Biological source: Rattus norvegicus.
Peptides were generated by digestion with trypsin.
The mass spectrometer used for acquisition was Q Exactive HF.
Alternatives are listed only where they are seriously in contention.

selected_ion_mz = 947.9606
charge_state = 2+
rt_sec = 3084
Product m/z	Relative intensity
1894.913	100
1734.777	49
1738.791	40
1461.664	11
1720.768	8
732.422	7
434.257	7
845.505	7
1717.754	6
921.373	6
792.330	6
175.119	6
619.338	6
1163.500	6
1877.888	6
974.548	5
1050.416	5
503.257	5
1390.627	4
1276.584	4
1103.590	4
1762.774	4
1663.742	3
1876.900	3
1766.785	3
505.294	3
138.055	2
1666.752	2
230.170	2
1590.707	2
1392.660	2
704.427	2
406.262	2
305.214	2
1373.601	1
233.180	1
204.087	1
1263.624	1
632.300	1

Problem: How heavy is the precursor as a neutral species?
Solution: With 1.00728 as the proton mass, (m/z − 1.00728) × 2 = 1893.907 Da.

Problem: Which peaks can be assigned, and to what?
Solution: 175.12 = y1; 503.26 = y4; 632.30 = y5; 792.33 = y6; 921.37 = y7; 1050.42 = y8; 1163.50 = y9; 1276.58 = y10; 1390.63 = y11; 1461.66 = y12; 434.26 = b1; 505.29 = b2; 619.34 = b3; 732.42 = b4; 845.51 = b5; 974.55 = b6; 1103.59 = b7; 1263.62 = b8; 1392.66 = b9; 1373.60 = y11-NH3; 406.26 = a1; 704.43 = a4; 1894.91 = prec; 305.21 = tag ion

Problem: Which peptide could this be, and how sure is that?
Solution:
#1 [TMTpro]-EANLLEEC[Carbamidomethyl]EQAER: 99%

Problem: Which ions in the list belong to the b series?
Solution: b1, b2, b3, b4, b5, b6, b7, b8 and b9.

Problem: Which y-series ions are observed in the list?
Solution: y1, y4, y5, y6, y7, y8, y9, y10, y11 and y12.

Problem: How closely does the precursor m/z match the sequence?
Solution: Calculated m/z: 947.9604; error: +0.2 ppm.

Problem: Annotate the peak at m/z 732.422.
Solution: The peak at m/z 732.422 belongs to b4, i.e. the first 4 residues (EANL), charge 1+.